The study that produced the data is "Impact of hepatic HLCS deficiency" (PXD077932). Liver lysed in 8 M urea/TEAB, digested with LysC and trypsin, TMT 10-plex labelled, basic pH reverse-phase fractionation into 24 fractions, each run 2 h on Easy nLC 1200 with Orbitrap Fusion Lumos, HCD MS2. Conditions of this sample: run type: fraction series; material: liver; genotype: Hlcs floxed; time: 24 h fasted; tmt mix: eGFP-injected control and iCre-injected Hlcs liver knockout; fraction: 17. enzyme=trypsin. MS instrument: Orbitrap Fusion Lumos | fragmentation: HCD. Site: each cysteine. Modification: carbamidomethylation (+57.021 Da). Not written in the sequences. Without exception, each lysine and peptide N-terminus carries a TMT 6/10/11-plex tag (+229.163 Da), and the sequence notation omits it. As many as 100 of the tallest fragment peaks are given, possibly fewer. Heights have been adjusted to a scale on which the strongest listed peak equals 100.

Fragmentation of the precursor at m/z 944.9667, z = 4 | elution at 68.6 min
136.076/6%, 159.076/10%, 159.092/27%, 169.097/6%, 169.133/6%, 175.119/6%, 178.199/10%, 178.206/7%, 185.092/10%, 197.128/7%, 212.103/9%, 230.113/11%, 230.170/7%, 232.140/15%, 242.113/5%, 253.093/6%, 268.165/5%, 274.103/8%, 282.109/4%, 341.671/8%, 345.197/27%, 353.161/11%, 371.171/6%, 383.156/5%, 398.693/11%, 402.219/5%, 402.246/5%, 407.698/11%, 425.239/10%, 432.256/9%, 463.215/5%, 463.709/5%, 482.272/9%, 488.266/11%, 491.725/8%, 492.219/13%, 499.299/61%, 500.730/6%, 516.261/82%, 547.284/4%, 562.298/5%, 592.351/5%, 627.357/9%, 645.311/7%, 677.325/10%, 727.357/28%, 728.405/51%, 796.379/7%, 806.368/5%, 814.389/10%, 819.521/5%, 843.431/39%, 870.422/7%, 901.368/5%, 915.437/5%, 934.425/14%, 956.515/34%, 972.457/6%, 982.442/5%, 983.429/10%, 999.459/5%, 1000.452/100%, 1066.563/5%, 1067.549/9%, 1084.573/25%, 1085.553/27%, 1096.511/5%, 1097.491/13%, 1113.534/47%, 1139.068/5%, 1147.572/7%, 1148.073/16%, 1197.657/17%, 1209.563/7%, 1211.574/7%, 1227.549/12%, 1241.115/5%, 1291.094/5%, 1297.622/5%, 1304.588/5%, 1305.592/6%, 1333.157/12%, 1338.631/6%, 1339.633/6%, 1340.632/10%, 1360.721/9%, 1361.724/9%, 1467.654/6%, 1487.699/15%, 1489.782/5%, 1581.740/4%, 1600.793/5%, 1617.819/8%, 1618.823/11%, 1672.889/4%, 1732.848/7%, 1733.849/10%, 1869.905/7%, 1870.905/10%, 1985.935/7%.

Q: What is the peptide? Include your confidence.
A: N(+0.98)GNPNSEGLPSWPVLDHDEQYLQLDTQPAVGR
Confidence in the match: near certain

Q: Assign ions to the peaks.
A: {"1000.452": "b8", "516.261": "b3", "499.299": "y5", "728.405": "y7", "1113.534": "b9", "843.431": "y8", "956.515": "y9", "727.357": "b5", "159.092": "immonium W", "345.197": "b1", "1084.573": "y10", "1197.657": "y11", "1148.073": "y20²⁺ M+1", "232.140": "y2", "1618.823": "y14 M+1", "353.161": "PSW-H2O internal", "230.113": "TQ internal", "488.266": "a3", "185.092": "PS internal", "814.389": "b6", "677.325": "PVLDHD internal", "983.429": "b8-NH3", "425.239": "PVLD internal", "1733.849": "y15 M+1", "1870.905": "y16 M+1", "627.357": "y6", "1067.549": "y10-NH3", "1361.724": "y12 M+1", "1360.721": "y12", "212.103": "NP internal", "482.272": "y5-NH3", "274.103": "SEG internal", "1617.819": "y14", "1732.848": "y15", "1869.905": "y16", "197.128": "PV internal", "796.379": "b6-H2O", "1147.572": "y20²⁺", "230.170": "tag ion", "169.097": "PA internal", "169.133": "PV-CO internal", "175.119": "y1", "136.076": "immonium Y", "972.457": "a8", "253.093": "DH internal", "371.171": "PSW internal", "1338.631": "b22-NH3²⁺", "268.165": "GLP internal", "1297.622": "b11", "402.219": "b2", "1066.563": "y10-H2O", "562.298": "PVLDH internal", "982.442": "b8-H2O", "1600.793": "y14-NH3", "1139.068": "y20-NH3²⁺", "402.246": "y4", "1096.511": "b9-NH3"}